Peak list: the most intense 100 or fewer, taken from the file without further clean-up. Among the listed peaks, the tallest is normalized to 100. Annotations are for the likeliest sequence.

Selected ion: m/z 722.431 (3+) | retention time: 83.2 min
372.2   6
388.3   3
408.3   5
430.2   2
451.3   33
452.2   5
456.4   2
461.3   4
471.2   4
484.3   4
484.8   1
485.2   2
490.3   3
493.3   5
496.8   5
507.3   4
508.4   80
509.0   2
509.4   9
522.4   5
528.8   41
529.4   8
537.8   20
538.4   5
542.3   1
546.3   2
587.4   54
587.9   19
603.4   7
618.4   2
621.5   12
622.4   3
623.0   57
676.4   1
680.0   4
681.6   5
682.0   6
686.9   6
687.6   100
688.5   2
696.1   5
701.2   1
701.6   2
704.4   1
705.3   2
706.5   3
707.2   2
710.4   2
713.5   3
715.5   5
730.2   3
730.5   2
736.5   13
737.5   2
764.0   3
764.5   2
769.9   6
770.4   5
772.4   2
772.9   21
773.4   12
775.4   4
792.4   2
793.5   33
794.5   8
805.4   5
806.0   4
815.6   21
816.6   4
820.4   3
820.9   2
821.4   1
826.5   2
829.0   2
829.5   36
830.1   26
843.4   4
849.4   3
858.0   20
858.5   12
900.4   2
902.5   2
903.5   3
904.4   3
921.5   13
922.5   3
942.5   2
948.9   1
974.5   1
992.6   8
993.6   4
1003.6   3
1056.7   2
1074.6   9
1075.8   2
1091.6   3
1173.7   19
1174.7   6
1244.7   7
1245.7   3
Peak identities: 451.3 is y1, 508.4 is y2, 621.5 is y3, 736.5 is y4, 793.5 is y5, 921.5 is y6, 992.6 is y7, 1091.6 is y8, 815.6 is b5, 902.5 is b6, 1003.6 is b7, 1074.6 is b8, 1173.7 is b9, 587.4 is b9^2, 1244.7 is b10, 623.0 is b10^2, 686.9 is b11^2, 715.5 is b12^2, 772.9 is b13^2, 829.5 is b14^2, 858.0 is b15^2, 490.3 is y2-H2O, 775.4 is y5-H2O, 903.5 is y6-H2O, 528.8 is b8-H2O^2, 452.2 is y1+i, 622.4 is y3+i, 737.5 is y4+i, 794.5 is y5+i, 816.6 is b5+i, 922.5 is y6+i, 993.6 is y7+i, 1075.8 is b8+i, 1174.7 is b9+i
Match: [+304.2071]-NIALVSTAVAQGDLGK[+304.2071]
Posterior probability: 99%
Modified residues: a TMTpro tag on the N-terminus and a TMTpro tag on K16; Chemical formula: C83[13C]14H167N21[15N]4O29; Matched intensity: 59%; Cleavages seen: 11 of 15; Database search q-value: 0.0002; Protein: Circadian input-output histidine kinase CikA (KY5_2675, A0A291Q895); Residues: 431-446

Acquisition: Species: Streptomyces formicae. The sample was digested using trypsin. The fragmentation method was CID, and the measurements were made on Orbitrap Eclipse. MS2 resolution: low (0.5 m/z tolerance).